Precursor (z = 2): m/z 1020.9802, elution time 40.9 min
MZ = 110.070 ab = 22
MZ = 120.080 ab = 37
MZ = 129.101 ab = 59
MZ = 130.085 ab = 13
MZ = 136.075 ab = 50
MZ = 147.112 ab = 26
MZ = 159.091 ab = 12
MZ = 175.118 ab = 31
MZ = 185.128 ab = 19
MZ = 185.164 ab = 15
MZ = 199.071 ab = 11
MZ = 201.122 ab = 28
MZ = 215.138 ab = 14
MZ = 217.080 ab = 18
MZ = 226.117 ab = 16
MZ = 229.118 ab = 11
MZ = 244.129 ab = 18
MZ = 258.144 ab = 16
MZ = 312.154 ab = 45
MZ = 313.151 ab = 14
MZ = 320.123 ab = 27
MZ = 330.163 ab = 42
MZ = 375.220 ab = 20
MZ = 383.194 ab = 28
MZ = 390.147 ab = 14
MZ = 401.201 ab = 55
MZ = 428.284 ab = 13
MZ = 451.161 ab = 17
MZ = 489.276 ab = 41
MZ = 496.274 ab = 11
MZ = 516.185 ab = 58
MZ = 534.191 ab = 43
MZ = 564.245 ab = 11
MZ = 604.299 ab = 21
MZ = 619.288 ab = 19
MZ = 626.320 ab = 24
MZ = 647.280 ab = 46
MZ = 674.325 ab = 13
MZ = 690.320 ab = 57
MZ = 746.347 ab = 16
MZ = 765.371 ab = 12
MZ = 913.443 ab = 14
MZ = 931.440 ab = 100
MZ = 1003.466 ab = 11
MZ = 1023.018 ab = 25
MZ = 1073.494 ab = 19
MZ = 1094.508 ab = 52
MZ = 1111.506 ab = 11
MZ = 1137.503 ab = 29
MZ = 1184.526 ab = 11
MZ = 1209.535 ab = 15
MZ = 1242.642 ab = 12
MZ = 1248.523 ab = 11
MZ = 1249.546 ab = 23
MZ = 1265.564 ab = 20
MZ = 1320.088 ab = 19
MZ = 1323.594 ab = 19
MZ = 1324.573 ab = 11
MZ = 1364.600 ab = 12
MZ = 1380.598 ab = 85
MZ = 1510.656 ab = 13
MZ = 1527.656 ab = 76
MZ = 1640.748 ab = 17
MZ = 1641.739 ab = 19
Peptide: unassigned
Observed mass: 2039.946 Da

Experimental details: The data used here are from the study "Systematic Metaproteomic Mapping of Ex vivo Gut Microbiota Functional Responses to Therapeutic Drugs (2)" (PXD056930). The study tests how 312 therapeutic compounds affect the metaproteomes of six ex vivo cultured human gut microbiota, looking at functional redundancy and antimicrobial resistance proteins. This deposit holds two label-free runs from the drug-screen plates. Protein cleavage by trypsin. Peptides were fragmented with HCD and the spectra were recorded on Orbitrap Exploris 480.